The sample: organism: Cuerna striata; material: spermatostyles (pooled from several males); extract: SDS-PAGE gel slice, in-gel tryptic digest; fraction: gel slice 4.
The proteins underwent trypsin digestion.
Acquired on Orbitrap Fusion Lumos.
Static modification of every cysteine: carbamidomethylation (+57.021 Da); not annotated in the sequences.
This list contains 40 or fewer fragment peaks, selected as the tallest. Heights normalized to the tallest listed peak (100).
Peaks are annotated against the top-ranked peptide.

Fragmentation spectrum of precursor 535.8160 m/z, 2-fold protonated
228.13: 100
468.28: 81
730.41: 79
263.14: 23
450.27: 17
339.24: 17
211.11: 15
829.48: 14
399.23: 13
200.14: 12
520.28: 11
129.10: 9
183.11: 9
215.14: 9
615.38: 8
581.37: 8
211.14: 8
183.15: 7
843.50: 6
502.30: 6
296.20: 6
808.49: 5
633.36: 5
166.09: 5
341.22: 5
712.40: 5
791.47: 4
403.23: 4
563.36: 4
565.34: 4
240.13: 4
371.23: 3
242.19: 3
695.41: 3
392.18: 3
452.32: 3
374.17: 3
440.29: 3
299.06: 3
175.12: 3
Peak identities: {"b2": 228.13, "int PLKE": 468.28, "y6": 730.41, "y2": 263.14, "int PLK": 339.24, "b2-NH3": 211.11, "a2": 200.14, "y4": 520.28, "int IP": 211.14, "int IP-CO": 183.15, "y7": 843.50, "b7": 808.49, "y5": 633.36, "y1": 166.09, "b3": 341.22, "y6-H2O": 712.40, "b7-NH3": 791.47, "int PLKEP": 565.34, "int LKE": 371.23, "int LK": 242.19, "y3": 392.18, "int IPLK": 452.32, "y3-H2O": 374.17}
Proposed sequence: LNIPLKEPF
Probability correct: 99%
Close rivals: nothing close
Modifications: none
Formula: C52H83N11O13
Calculated mass: 1069.6172 Da
Mass error: +0.2 ppm
Matched intensity: 77%
Backbone bonds with an ion: 7 of 8
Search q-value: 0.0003
Cleavage: one end was not made by the enzyme